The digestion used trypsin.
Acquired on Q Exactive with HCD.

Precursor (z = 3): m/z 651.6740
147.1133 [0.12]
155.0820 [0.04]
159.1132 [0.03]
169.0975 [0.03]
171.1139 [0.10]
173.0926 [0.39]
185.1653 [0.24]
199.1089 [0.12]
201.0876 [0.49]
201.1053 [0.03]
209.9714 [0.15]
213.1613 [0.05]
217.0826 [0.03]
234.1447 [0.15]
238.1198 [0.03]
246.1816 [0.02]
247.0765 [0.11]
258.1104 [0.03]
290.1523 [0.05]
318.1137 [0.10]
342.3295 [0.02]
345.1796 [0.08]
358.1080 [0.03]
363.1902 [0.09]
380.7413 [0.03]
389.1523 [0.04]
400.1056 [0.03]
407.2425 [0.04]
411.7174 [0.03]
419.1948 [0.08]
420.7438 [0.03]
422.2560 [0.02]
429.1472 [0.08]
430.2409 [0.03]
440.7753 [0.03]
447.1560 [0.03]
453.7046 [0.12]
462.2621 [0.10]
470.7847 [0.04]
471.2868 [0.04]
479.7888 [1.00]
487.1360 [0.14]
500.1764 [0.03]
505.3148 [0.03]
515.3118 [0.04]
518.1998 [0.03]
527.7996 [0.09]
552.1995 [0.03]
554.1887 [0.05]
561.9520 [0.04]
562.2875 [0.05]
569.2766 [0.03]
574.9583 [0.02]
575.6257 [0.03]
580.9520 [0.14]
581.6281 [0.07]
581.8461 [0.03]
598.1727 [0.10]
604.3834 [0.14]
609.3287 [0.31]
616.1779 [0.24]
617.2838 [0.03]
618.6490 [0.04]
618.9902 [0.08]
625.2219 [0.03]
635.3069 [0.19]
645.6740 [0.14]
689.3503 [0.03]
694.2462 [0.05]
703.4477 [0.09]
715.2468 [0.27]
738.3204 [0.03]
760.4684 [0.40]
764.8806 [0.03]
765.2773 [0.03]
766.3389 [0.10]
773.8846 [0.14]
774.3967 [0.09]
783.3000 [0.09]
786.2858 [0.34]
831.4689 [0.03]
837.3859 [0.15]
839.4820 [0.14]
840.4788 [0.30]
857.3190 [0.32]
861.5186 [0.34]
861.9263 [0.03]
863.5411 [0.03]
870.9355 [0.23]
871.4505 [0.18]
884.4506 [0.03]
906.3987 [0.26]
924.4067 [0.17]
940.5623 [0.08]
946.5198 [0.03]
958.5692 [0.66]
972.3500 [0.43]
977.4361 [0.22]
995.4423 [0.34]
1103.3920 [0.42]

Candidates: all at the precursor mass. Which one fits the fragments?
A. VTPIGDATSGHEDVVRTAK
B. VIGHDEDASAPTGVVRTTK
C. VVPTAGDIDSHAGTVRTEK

B; VIGHDEDASAPTGVVRTTK. Match counts for b and y ions: 1 for A, 19 for B and 1 for C.

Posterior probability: 99%
Labelled peaks: 147.1133 (y1); 169.0975 (internal-AP); 171.1139 (internal-IG); 185.1653 (a2); 199.1089 (internal-PT); 213.1613 (b2); 380.7413 (y7^2); 407.2425 (b4); 419.1948 (b8^2); 422.2560 (y8-H2O^2); 453.7046 (b9-H2O^2); 470.7847 (y9-H2O^2); 471.2868 (y9-H2O^2 13C); 479.7888 (y9^2); 505.3148 (y4); 515.3118 (y10^2); 561.9520 (y16^3); 562.2875 (y16^3 13C); 604.3834 (y5); 618.6490 (y18^3); 645.6740 (prec-H2O^3); 703.4477 (y6); 760.4684 (y7); 764.8806 (y15-H2O^2); 766.3389 (b7); 773.8846 (y15^2); 837.3859 (b8); 861.5186 (y8); 861.9263 (y17-H2O^2); 870.9355 (y17^2); 906.3987 (b9-H2O); 924.4067 (b9); 940.5623 (y9-H2O); 958.5692 (y9); 977.4361 (b10-H2O); 995.4423 (b10)